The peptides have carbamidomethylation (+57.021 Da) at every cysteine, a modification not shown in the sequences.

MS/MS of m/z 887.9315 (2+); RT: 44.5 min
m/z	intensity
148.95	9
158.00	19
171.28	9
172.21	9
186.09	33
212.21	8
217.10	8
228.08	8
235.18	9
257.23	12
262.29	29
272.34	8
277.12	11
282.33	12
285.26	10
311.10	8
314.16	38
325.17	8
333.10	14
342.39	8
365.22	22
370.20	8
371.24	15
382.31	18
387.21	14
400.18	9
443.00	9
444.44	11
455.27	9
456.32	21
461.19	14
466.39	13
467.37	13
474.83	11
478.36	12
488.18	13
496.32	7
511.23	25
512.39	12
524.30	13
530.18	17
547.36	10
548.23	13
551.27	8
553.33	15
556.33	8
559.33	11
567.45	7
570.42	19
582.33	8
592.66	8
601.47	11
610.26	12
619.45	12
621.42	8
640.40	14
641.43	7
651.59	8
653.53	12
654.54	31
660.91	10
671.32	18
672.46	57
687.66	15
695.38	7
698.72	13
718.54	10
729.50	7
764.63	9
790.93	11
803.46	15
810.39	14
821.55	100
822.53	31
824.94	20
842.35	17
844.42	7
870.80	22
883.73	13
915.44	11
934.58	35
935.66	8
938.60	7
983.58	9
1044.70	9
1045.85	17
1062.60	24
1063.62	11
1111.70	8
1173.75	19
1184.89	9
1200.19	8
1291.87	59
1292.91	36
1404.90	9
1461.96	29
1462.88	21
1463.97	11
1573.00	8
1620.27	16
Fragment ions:
262.29,y2
333.10,y3
461.19,y4
548.23,y5
764.63,y7
821.55,y8
934.58,y9
1062.60,y10
1291.87,y12
1404.90,y13
1461.96,y14
186.09,b2
314.16,b3
371.24,b4
803.46,y8-H2O
1573.00,y15-NH3
466.39,b5-H2O
467.37,b5-NH3
567.45,b6-H2O
695.38,b7-H2O
456.32,a5
822.53,y8 isotope
935.66,y9 isotope
1063.62,y10 isotope
1292.91,y12 isotope
1462.88,y14 isotope
Possible sequences:
1. NAQGLTQQIGTDSQADK (confidence 99%)
Theoretical neutral mass: 1773.8493 Da
Protein match: Uncharacterized protein (DR_0540, Q9RWX5)
Position in protein: 168-184
Taxon: Deinococcus radiodurans
Neutral mass: 1773.848 Da
Order not fixed by the main ion series: N1-A2, T6-Q7, T11-D12, D16-K17

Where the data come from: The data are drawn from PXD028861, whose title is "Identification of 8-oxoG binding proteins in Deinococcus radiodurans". This one is from Deinococcus radiodurans R1 = ATCC 13939 = DSM 20539. Experimental condition: strain: R1 (ATCC 13939); material: whole-cell lysate; genotype: wild type; treatment: 8-oxoG-modified RNA bait; medium: TGY; time: harvested at OD600 0.8; extract: RNA affinity pull-down eluate. The sample was digested using trypsin. Fragmentation was done with HCD. Fragment masses are of low resolution, good to about 0.5 m/z.